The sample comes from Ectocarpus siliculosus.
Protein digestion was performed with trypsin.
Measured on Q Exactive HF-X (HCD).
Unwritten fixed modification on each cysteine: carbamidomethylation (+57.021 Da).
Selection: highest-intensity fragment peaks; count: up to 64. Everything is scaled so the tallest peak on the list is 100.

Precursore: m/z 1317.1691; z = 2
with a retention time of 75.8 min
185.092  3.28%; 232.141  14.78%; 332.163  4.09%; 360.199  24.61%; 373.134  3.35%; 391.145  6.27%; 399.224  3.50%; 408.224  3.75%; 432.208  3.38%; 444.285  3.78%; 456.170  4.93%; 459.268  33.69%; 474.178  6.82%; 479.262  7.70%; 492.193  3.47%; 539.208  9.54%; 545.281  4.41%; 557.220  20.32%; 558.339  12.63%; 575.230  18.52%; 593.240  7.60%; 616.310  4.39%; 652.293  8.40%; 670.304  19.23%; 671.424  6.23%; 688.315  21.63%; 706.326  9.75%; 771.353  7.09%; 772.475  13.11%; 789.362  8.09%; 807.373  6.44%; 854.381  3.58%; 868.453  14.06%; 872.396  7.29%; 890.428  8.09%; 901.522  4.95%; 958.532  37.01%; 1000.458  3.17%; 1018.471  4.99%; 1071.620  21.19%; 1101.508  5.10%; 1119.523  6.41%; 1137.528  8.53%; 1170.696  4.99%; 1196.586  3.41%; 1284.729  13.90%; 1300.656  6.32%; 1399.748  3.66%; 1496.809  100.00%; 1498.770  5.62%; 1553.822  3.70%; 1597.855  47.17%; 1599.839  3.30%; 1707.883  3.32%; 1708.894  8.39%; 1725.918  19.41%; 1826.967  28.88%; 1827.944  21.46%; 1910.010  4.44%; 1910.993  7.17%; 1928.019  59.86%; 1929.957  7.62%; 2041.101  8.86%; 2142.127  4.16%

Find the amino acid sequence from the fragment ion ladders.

Precursor m/z 1317.1691, charge 2+, neutral mass 2632.324 Da.

y series, C-terminal residue first, counted from water plus a proton (19.018):
y2 232.141: +213.123 = possibly G + R, or N + V (order not shown)
y3 360.199: +128.058 = Q
y4 459.268: +99.069 = V
y5 558.339: +99.071 = V
y6 671.424: +113.085 = L/I
y7 772.475: +101.051 = T
y8 901.522: +129.047 = E
y9 958.532: +57.010 = G
y10 1071.620: +113.088 = L/I
y11 1170.696: +99.076 = V
y12 1284.729: +114.033 = N
y13 1399.748: +115.019 = D
y14 1496.809: +97.061 = P
y15 1597.855: +101.046 = T
y16 1725.918: +128.063 = Q
y17 1826.967: +101.049 = T
y18 1928.019: +101.052 = T
y19 2041.101: +113.082 = L/I
Mass difference, last y ion to MH+: 592.23 = a stretch of undetermined residues

b series read N-terminus first; origin at a proton (1.007):
b? 391.145: +390.138 = a stretch of undetermined residues
b? 492.193: +101.048 = T
b? 593.240: +101.047 = T
b? 706.326: +113.086 = L/I
b? 807.373: +101.047 = T
b? 1137.528: +330.155 = a stretch of undetermined residues

That gives {390.138}TTLTTQTPDNVLGETLVVQ{213.123}; these steps do not settle the rest. L = Leu or Ile.

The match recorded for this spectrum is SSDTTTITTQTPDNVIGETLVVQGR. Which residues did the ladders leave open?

390.138 = SSDT (calculated 390.139)
213.123 = GR (calculated 213.123)
Calculated mass 2632.319 Da; observed 2632.324 Da.

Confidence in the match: confident
Interpreted peaks: 232.141 is y2; 360.199 is y3; 373.134 is b4-H2O; 391.145 is b4; 399.224 is internal VIGE; 432.208 is internal TTQT; 459.268 is y4; 474.178 is b5-H2O; 492.193 is b5; 558.339 is y5; 575.230 is b6-H2O; 593.240 is b6; 671.424 is y6; 688.315 is b7-H2O; 706.326 is b7; 772.475 is y7; 789.362 is b8-H2O; 807.373 is b8; 901.522 is y8; 958.532 is y9; 1018.471 is b10-H2O; 1071.620 is y10; 1119.523 is b11-H2O; 1137.528 is b11; 1170.696 is y11; 1284.729 is y12; 1399.748 is y13; 1496.809 is y14; 1597.855 is y15; 1707.883 is y16-H2O; 1708.894 is y16-NH3; 1725.918 is y16; 1826.967 is y17; 1910.010 is y18-H2O; 1910.993 is y18-NH3; 1928.019 is y18; 2041.101 is y19; 2142.127 is y20